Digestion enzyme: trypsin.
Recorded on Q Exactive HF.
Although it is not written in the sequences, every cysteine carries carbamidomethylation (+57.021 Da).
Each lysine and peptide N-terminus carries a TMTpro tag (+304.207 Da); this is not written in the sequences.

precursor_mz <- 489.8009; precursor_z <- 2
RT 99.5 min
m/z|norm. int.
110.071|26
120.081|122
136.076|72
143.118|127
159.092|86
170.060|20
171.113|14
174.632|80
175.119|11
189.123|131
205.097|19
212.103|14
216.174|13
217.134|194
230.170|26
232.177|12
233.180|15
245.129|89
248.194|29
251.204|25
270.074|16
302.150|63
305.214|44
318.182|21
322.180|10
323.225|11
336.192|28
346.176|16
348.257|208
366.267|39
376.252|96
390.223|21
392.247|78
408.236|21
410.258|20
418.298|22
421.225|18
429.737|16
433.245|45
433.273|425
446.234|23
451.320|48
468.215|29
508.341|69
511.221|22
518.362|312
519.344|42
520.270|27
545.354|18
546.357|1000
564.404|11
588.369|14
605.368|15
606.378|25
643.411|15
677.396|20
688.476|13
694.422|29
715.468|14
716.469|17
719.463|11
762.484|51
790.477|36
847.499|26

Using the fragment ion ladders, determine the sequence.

Given a precursor m/z of 489.8009 and a charge of 2+, the neutral mass equals 977.587 Da.

Beginning at water plus a proton (19.018), read the y ions from the C-terminus:
y2 189.123: +170.105 = a gap, perhaps A + V, or G + L/I
y3 336.192: +147.069 = F
y4 433.245: +97.053 = P
MH+ exceeds the last y ion by 545.35, corresponding to a gap, perhaps L/I + Q, after taking off the terminal +304.21

Start at 1.007 (a proton) and follow the b series from the N-terminus:
b1 376.252: +375.245 = A with the terminal +304.21
b2 433.273: +57.021 = G
b3 546.357: +113.084 = L/I
b4 643.411: +97.054 = P
b5 790.477: +147.066 = F
b6 847.499: +57.022 = G
Final b -> MH+ less water: 113.08 = L/I

Sequence matched: AGLPFGL (theoretical mass 977.587 Da). The mass differences alone cannot distinguish L from I.

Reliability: fairly high
Fragment assignments:
- 120.081: F immonium
- 171.113: y2-H2O
- 189.123: y2
- 205.097: internal-FG
- 217.134: internal-PF-CO
- 245.129: internal-PF
- 302.150: internal-PFG
- 305.214: whole tag
- 318.182: y3-H2O
- 336.192: y3
- 348.257: a1
- 376.252: b1
- 433.245: y4
- 433.273: b2
- 518.362: a3
- 546.357: b3
- 643.411: b4
- 762.484: a5
- 790.477: b5
- 847.499: b6